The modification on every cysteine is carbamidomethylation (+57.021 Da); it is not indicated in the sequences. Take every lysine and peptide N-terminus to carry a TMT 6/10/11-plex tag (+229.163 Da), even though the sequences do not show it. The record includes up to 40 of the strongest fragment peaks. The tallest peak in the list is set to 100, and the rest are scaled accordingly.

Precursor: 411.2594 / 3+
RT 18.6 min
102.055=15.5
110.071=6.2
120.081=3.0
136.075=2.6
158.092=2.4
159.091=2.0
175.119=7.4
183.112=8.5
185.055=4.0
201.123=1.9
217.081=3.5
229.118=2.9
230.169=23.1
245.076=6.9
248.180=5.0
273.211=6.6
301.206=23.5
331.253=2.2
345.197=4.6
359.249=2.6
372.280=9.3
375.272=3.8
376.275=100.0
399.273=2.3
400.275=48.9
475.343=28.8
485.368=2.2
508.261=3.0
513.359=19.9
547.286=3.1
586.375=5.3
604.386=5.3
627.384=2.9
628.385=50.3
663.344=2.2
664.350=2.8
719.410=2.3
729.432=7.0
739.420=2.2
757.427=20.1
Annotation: 376.275 [y1], 475.343 [y2], 604.386 [y3], 719.410 [y4], 301.206 [b1], 400.275 [b2], 513.359 [b3], 628.385 [b4], 757.427 [b5], 359.249 [y1-NH3], 586.375 [y3-H2O], 739.420 [b5-H2O], 273.211 [a1], 372.280 [a2], 485.368 [a3], 729.432 [a5], 201.123 [internal LD-CO], 217.081 [internal DE-CO], 229.118 [internal LD], 245.076 [internal DE], 102.055 [E immonium], 230.169 [intact tag]
Possible peptides:
- AVLDEVK - 0.99
Mods: only the fixed ones; Molecular formula: C50[13C]8H100N10[15N]2O16; Calculated mass: 1230.7589 Da; Share of listed intensity explained: 85%; Cleavages seen: 6 of 6; From protein: Chaperone protein ClpB (clpB, A0A5P6NAN9); Organism: Qipengyuania flava; Residues whose order the peaks leave open: none

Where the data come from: Sample species: Qipengyuania flava. The sample: strain: 21-3; genome: CP032228; material: cells; genotype: wild type; medium: 2216E marine broth in artificial seawater. Proteolytic enzyme: trypsin. The mass spectrometer used was Q Exactive Plus, with HCD as the fragmentation method.